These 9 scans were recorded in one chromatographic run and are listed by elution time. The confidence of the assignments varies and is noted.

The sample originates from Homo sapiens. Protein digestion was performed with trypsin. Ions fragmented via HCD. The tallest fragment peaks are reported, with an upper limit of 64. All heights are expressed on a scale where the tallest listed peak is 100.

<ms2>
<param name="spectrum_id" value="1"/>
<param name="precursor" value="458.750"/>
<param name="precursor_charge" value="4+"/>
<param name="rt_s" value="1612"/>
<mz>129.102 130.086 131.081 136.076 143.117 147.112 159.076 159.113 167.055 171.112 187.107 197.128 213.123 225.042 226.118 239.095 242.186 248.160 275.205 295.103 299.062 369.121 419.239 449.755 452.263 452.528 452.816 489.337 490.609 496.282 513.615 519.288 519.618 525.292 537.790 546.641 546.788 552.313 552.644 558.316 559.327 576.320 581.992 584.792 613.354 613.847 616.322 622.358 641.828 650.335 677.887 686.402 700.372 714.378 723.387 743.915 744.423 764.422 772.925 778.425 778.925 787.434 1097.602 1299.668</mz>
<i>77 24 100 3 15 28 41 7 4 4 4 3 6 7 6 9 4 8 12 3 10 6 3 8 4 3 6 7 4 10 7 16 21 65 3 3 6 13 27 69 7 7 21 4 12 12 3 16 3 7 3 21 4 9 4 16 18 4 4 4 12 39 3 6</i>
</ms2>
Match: SAVSDKQDRLNQTLKK with an M+1 precursor
Estimated probability: 90%
Modifications: none
Elemental formula: C76H135N25O27
Residues whose order the peaks leave open: Q7-Q12, T13-L14
Marked peaks: 129.102 y_1-18, 130.086 y_1-17, 131.081 a_2, 143.117 int. AV-28, 147.112 y_1, 159.076 b_2, 159.113 int. VS-28, 171.112 int. AV, 187.107 int. VS, 242.186 int. LK, 275.205 y_2, 489.337 y_4, 496.282 y_12(3+), 525.292 y_13(3+), 558.316 y_14(3+), 581.992 y_15(3+), 613.354 y_10-18(2+), 613.847 y_10-17(2+), 622.358 y_10(2+), 677.887 y_11-17(2+), 686.402 y_11(2+), 743.915 y_12(2+), 744.423 y_12(2+) 13C, 778.425 y_13-18(2+), 778.925 y_13-17(2+), 787.434 y_13(2+)

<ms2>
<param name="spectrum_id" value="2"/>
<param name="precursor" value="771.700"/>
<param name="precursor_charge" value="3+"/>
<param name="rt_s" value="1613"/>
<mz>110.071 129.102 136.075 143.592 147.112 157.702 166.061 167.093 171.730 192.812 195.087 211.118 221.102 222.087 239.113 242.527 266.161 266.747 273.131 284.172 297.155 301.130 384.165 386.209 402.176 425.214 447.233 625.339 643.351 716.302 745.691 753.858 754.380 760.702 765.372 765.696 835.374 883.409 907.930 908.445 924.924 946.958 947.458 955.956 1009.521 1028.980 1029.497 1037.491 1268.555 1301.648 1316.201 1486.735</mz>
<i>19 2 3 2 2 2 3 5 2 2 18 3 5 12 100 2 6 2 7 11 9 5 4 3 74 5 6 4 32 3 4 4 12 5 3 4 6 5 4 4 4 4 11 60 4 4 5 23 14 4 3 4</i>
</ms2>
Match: THYPAQQGEYQTHQPVYHK with an M+1 precursor
Estimated probability: 90%
Modifications: none
Elemental formula: C104H146N30O31
Residues whose order the peaks leave open: T1-H2, P4-G8, E9-Q11, T12-H13, P15-V16
Marked peaks: 110.071 Imm-H, 129.102 y_1-18, 136.075 Imm-Y, 147.112 y_1, 211.118 a_2, 221.102 b_2-18, 239.113 b_2, 266.161 y_2-18, 284.172 y_2, 297.155 int. PAQ, 301.130 int. HY, 384.165 b_3-18, 386.209 y_6(2+), 402.176 b_3, 425.214 int. PAQQ, 447.233 y_3, 643.351 y_5, 754.380 y_6-17, 765.372 p-18(3+), 765.696 p-17(3+), 835.374 b_14(2+), 883.409 b_8, 924.924 b_16-17(2+), 946.958 y_16-18(2+), 947.458 y_16-17(2+), 955.956 y_16(2+), 1009.521 y_8, 1028.980 y_17-17(2+), 1037.491 y_17(2+)

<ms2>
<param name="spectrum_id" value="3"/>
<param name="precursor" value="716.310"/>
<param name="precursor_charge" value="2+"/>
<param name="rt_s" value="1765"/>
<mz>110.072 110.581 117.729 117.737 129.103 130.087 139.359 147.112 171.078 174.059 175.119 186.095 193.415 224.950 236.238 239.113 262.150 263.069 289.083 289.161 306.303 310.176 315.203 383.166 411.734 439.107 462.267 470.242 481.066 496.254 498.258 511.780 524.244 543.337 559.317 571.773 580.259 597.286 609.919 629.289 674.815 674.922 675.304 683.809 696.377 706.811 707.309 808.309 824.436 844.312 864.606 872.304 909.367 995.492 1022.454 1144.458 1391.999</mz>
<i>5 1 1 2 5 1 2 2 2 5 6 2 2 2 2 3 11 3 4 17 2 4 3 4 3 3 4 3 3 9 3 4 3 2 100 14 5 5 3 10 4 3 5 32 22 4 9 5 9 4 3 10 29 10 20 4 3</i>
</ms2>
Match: [Carbamyl]-MDM[Oxidation]GNQHPSISR
Estimated probability: 90%
Modifications: carbamylation on the N-terminus and oxidation on M3
Elemental formula: C55H90N20O21S2
Residues whose order the peaks leave open: G4-N5, S9-I10
Marked peaks: 110.072 Imm-H, 175.119 y_1, 262.150 y_2, 263.069 int. DM[Oxidation], 462.267 y_4, 498.258 y_9(2+), 559.317 y_5, 571.773 y_10(2+), 597.286 y_11-64(2+), 629.289 y_11(2+), 696.377 y_6, 707.309 p-18(2+), 824.436 y_7, 995.492 y_9

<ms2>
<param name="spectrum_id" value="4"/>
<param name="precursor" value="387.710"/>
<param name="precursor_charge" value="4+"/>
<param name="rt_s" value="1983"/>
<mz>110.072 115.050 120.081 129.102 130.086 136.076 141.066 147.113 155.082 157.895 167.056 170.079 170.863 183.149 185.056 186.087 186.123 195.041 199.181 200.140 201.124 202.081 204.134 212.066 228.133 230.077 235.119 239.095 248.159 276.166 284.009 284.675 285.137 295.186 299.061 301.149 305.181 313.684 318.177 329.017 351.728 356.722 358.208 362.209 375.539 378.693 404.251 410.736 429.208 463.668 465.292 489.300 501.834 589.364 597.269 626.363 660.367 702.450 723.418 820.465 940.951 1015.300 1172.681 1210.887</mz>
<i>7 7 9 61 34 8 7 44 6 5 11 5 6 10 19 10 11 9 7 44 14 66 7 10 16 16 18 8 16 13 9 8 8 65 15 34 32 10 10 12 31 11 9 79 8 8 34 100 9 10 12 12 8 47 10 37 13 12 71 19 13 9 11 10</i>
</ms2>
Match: SNVQAN[Deamidated]LPPHIQTK
Estimated probability: 70%
Lower-ranked matches: SNVQANLPPHIQTK with an M+1 precursor - 20%; SNVQ[Deamidated]ANLPPHIQTK - 5%
Marked peaks under the best match: 110.072 Imm-H, 129.102 y_1-18, 130.086 y_1-17, 147.113 y_1, 185.056 b_2-17, 200.140 int. VQ-28, 202.081 b_2, 228.133 int. VQ, 235.119 int. PH, 248.159 y_2, 301.149 b_3, 313.684 y_5(2+), 358.208 y_3-18, 362.209 y_6(2+), 410.736 y_7(2+), 429.208 b_4, 489.300 y_4, 626.363 y_5, 723.418 y_6, 820.465 y_7

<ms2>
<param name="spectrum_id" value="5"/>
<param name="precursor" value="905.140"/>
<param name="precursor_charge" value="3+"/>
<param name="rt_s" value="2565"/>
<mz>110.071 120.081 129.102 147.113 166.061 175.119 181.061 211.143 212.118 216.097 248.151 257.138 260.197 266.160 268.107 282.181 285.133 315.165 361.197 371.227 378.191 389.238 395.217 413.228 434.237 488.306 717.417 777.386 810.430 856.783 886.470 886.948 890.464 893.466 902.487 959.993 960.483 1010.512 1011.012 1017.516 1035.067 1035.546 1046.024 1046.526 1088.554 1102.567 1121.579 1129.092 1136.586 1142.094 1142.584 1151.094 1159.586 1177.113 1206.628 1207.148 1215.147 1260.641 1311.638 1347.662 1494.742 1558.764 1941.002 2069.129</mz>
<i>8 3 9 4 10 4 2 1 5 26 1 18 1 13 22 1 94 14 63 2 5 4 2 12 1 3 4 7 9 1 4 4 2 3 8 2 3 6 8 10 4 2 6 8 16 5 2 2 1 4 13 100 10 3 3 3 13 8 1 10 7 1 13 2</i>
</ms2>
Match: FHKPLATFSFANHTIQIRQDWR
Estimated probability: 90%
Modifications: none
Elemental formula: C126H185N37O31
Residues whose order the peaks leave open: F1-H2, F8-D20
Marked peaks: 110.071 Imm-H, 120.081 Imm-F, 175.119 y_1, 211.143 int. PL, 257.138 a_2, 266.160 int. HK, 282.181 int. PLA, 285.133 b_2, 361.197 y_2, 395.217 b_3-18, 413.228 b_3, 810.430 y_20(3+), 959.993 y_15(2+), 1010.512 y_16(2+), 1011.012 y_16(2+) 13C, 1046.024 y_17(2+), 1046.526 y_17(2+) 13C, 1102.567 y_18(2+), 1142.094 y_19-18(2+), 1142.584 y_19-17(2+), 1151.094 y_19(2+), 1159.586 b_10-17, 1177.113 b_20(2+), 1206.628 y_20-17(2+), 1215.147 y_20(2+)

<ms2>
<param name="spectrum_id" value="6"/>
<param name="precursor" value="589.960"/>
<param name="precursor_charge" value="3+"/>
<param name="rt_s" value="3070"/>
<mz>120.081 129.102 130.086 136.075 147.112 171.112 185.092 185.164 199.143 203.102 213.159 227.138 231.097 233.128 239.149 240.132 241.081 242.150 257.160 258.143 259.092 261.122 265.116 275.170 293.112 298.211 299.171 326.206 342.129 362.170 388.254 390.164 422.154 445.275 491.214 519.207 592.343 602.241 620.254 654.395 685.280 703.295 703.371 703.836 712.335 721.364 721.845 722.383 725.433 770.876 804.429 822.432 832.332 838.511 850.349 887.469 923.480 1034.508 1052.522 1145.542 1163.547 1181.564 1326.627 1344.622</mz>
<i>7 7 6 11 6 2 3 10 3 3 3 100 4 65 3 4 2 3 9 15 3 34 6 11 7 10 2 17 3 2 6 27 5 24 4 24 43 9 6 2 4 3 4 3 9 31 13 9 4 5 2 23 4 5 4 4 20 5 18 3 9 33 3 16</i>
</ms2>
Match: [Carbamyl]-ALVPYEETTEFGLQK
Estimated probability: 99%
Modifications: carbamylation on the N-terminus
Elemental formula: C80H122N18O27
Residues whose order the peaks leave open: A1-L2, V3-P4, T9-E10
Marked peaks: 120.081 Imm-F, 129.102 y_1-18, 130.086 y_1-17, 136.075 Imm-Y, 147.112 y_1, 257.160 y_2-18, 258.143 y_2-17, 275.170 y_2, 299.171 int. GLQ, 388.254 y_3, 390.164 int. PYE, 422.154 int. YEE, 445.275 y_4, 519.207 int. PYEE, 592.343 y_5, 620.254 int. PYEET, 703.371 y_6-18, 712.335 y_12-18(2+), 770.876 y_13(2+), 804.429 y_7-18, 822.432 y_7, 923.480 y_8, 1034.508 y_9-18, 1052.522 y_9, 1163.547 y_10-18, 1181.564 y_10, 1326.627 y_11-18, 1344.622 y_11

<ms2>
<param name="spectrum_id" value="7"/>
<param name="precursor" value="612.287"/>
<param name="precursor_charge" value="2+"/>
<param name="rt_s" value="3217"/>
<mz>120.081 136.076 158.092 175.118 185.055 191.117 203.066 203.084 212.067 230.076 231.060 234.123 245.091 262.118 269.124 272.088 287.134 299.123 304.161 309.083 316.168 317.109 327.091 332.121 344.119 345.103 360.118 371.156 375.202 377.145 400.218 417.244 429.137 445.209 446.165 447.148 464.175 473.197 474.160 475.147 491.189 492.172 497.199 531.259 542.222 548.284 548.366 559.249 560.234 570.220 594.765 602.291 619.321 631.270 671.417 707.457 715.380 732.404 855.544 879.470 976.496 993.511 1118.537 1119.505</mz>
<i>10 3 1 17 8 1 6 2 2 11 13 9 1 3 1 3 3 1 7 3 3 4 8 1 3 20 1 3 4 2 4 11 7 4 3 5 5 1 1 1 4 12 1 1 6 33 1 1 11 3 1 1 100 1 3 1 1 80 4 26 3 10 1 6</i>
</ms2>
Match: DN[Deamidated]NFLAMLER
Estimated probability: 98%
Modifications: deamidation on N2
Elemental formula: C52H82N14O18S
Residues whose order the peaks leave open: D1-N2
Marked peaks: 120.081 Imm-F, 158.092 y_1-17, 175.118 y_1, 203.066 a_2, 203.084 int. AM, 230.076 int. N[Deamidated]N, 231.060 b_2, 234.123 int. NF-28, 262.118 int. NF, 287.134 y_2-17, 304.161 y_2, 316.168 int. LAM, 317.109 a_3, 327.091 b_3-18, 345.103 b_3, 375.202 int. NFL, 377.145 int. N[Deamidated]NF, 400.218 y_3-17, 417.244 y_3, 445.209 int. AMLE, 464.175 a_4, 474.160 b_4-18, 475.147 b_4-17, 492.172 b_4, 531.259 y_4-17, 548.284 y_4, 602.291 y_5-17, 619.321 y_5, 715.380 y_6-17, 732.404 y_6, 879.470 y_7, 976.496 y_8-17, 993.511 y_8

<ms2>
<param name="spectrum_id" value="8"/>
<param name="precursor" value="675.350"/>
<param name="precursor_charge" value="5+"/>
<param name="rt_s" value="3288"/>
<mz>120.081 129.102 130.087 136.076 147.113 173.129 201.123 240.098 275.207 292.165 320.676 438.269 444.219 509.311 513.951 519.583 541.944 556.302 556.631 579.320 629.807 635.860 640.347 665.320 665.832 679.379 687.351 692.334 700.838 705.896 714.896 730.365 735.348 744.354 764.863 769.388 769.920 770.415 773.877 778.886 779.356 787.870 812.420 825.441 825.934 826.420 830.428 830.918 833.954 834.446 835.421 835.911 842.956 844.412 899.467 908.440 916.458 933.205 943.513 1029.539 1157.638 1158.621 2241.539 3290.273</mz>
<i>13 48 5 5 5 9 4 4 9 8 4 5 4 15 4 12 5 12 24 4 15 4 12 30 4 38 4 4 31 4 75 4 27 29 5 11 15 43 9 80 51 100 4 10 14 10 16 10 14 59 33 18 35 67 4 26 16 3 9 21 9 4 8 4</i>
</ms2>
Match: KDSETGENIRQAASSLQQASLKLFEMAYKK with an M+1 precursor
Estimated probability: 90%
Modifications: none
Elemental formula: C145H239N41O49S
Residues whose order the peaks leave open: K1-Q11
Marked peaks: 120.081 Imm-F, 129.102 y_1-18, 130.087 y_1-17, 136.076 Imm-Y, 147.113 y_1, 173.129 int. SL-28, 201.123 int. SL, 275.207 y_2, 292.165 int. YK, 320.676 y_5(2+), 438.269 y_3, 509.311 y_4, 579.320 y_9(2+), 629.807 b_11(2+), 635.860 y_10(2+), 640.347 y_5, 665.320 b_12(2+), 679.379 y_11(2+), 700.838 b_13(2+), 705.896 y_12-18(2+), 714.896 y_12(2+), 735.348 b_14-18(2+), 744.354 b_14(2+), 769.388 y_6, 769.920 y_13-18(2+), 770.415 y_13-17(2+), 779.356 b_15-17(2+), 787.870 b_15(2+), 833.954 y_14-18(2+), 834.446 y_14-17(2+), 842.956 y_14(2+), 844.412 b_16(2+), 908.440 b_17(2+), 916.458 y_7, 1029.539 y_8, 1157.638 y_9

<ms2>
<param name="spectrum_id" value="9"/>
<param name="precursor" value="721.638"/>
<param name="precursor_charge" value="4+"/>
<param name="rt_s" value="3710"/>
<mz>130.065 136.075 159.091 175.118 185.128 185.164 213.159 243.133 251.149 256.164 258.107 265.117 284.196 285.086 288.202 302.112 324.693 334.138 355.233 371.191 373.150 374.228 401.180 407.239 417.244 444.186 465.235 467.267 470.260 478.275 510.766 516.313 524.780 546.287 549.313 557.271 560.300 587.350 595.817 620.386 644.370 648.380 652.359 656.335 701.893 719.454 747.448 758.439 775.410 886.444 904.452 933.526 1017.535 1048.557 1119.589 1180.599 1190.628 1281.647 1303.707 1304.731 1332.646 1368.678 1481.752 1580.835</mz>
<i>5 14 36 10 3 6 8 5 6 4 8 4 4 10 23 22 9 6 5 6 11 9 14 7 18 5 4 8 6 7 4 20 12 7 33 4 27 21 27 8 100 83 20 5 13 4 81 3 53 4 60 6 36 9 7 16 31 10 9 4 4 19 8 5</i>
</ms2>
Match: HLGVAAVVWDAAIVLSTYLEMGAVELR
Estimated probability: 99%
Modifications: none
Elemental formula: C132H211N33O37S
Residues whose order the peaks leave open: H1-L2, G3-V4
Marked peaks: 136.075 Imm-Y, 159.091 Imm-W, 175.118 y_1, 185.128 int. AI, 185.164 int. IV-28, 213.159 int. IV, 243.133 int. LE, 251.149 b_2, 256.164 int. AAI, 258.107 int. DAA, 265.117 int. TY, 284.196 int. AIV, 288.202 y_2, 302.112 int. WD, 324.693 b_7(2+), 355.233 int. AAIV, 371.191 int. DAAI, 373.150 int. WDA, 374.228 b_8(2+), 401.180 int. VWD, 407.239 b_4, 417.244 y_3, 444.186 int. WDAA, 465.235 int. LSTY, 467.267 b_9(2+), 478.275 b_5, 516.313 y_4, 524.780 b_10(2+), 549.313 b_6, 560.300 b_11(2+), 587.350 y_5, 595.817 b_12(2+), 620.386 a_7, 644.370 y_6, 648.380 b_7, 652.359 b_13(2+), 701.893 b_14(2+), 719.454 a_8, 747.448 b_8, 758.439 b_15(2+), 775.410 y_7, 886.444 y_8-18, 904.452 y_8, 933.526 b_9, 1017.535 y_9, 1048.557 b_10, 1119.589 b_11, 1180.599 y_10, 1190.628 b_12, 1281.647 y_11, 1303.707 b_13, 1368.678 y_12, 1481.752 y_13, 1580.835 y_14